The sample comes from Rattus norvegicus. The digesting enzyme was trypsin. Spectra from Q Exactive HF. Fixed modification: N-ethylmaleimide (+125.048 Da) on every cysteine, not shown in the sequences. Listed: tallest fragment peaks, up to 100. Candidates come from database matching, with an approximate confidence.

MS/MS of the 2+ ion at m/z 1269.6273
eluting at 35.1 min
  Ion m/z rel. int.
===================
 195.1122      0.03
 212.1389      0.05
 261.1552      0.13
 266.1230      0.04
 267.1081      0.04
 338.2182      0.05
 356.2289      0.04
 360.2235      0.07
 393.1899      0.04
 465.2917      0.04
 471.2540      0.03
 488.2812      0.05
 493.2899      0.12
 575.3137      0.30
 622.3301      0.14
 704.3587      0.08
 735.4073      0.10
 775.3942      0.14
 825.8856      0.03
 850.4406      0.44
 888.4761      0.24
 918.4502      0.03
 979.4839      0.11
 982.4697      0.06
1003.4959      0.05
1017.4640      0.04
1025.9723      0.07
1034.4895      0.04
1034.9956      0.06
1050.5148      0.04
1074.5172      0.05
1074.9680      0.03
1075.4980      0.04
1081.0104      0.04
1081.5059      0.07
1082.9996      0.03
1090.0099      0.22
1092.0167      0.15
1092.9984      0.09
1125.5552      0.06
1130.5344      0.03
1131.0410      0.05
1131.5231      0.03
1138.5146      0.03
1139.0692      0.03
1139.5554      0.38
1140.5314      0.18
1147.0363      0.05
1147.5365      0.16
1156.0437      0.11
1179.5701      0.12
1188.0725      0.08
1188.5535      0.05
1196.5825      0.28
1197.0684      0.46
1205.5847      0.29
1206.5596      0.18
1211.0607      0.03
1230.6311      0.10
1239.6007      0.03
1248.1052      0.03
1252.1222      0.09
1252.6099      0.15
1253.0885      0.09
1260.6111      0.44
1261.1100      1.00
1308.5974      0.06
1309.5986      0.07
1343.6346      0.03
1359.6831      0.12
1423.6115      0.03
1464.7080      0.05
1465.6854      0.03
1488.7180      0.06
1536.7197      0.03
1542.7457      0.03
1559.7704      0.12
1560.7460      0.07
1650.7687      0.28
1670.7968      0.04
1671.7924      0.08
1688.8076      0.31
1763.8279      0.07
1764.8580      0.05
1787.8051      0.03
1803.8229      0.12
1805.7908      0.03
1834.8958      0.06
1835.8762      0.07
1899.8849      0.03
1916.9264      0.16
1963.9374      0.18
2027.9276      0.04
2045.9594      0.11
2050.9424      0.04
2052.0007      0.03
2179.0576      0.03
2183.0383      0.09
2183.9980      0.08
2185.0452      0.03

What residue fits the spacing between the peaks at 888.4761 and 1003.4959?
The gap comes to 115.0198. The residue that fits is aspartate (D), residue mass 115.0269.

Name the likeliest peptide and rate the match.
KVQHELDEAEERADIAESQVNK (confident, 99%)

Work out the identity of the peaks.
precursor-NH3 2+ = 1261.11, y21-NH3 2+ = 1197.07, b7 = 850.44, precursor-H2O 2+ = 1260.61, b20 2+ = 1139.56, y15 = 1688.81, y5 = 575.31, y21 2+ = 1205.58, b14 = 1650.77, b21 2+ = 1196.58, y8 = 888.48, b19 2+ = 1090.01, b17 = 1963.94, y17 = 1916.93, y20-NH3 2+ = 1147.54, y19 2+ = 1092.02, b5 = 622.33, y7 = 775.39, y2 = 261.16, y14 = 1559.77, b10 = 1179.57, b4 = 493.29, y12 = 1359.68, y16 = 1803.82, y20 2+ = 1156.04, b8 = 979.48, y18 = 2045.96, y11 = 1230.63, b6 = 735.41, y19 = 2183.04, b21-NH3 2+ = 1188.07, y15-NH3 = 1671.79, y6 = 704.36, b15 = 1763.83, y3 = 360.22, b11 iso1 = 1309.60, b18 2+ = 1025.97, b19-NH3 2+ = 1081.51, b11 = 1308.60, y13 = 1488.72, b17 2+ = 982.47, b16 = 1834.90, y4 = 488.28, b3-H2O = 338.22, b20-NH3 2+ = 1131.04, y20-H2O 2+ = 1147.04, b12 = 1464.71, y9 = 1003.50, b19-H2O 2+ = 1081.01, b9 = 1050.51, b3 = 356.23, y15-H2O = 1670.80, HE internal = 267.11, b18-NH3 2+ = 1017.46, a4 = 465.29, y18-H2O = 2027.93, b18 = 2050.94, QH internal = 266.12, y17-NH3 = 1899.88, b19 = 2179.06, b14 2+ = 825.89, y14-NH3 = 1542.75, y4-NH3 = 471.25, b20-H2O 2+ = 1130.53, y19-H2O 2+ = 1083.00

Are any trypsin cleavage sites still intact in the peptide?
The missed-cleavage count is 2, with no cut after K1 and R12.